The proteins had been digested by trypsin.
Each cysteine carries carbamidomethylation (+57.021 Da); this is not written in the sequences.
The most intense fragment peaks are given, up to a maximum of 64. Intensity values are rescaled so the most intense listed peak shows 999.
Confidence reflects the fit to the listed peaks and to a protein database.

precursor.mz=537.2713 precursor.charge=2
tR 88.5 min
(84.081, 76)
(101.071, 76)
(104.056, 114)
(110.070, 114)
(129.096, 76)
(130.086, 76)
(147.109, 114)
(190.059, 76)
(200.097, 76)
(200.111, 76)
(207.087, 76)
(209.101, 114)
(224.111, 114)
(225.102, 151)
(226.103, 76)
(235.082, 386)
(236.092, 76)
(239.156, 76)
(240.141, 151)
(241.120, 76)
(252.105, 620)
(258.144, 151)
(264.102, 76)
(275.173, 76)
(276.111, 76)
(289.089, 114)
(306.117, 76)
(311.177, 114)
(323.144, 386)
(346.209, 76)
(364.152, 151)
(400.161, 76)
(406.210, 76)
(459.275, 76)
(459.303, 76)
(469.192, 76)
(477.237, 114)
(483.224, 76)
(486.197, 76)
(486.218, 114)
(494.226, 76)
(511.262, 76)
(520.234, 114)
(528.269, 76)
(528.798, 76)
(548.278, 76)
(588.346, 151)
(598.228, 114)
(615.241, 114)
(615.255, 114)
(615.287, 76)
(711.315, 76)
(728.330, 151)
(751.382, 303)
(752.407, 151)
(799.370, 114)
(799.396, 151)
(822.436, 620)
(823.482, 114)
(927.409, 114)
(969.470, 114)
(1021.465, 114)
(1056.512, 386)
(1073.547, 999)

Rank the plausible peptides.
NHAYEIAQK, 99%

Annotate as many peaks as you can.
1073.547: p; 252.105: b2; 822.436: y7; 235.082: b2-NH3; 323.144: b3; 751.382: y6; 258.144: y2-NH3; 364.152: internal AYE; 588.346: y5; 728.330: b6; 110.070: imm. H; 147.109: y1; 209.101: internal HA; 224.111: a2; 477.237: internal AYEI; 486.218: b4; 598.228: b5-NH3; 615.255: b5; 799.370: b7; 927.409: b8; 84.081: imm. K-NH3; 101.071: imm. Q; 130.086: y1-NH3; 275.173: y2; 306.117: b3-NH3; 346.209: y3; 459.303: y4; 469.192: b4-NH3; 528.269: p-H2O²⁺; 711.315: b6-NH3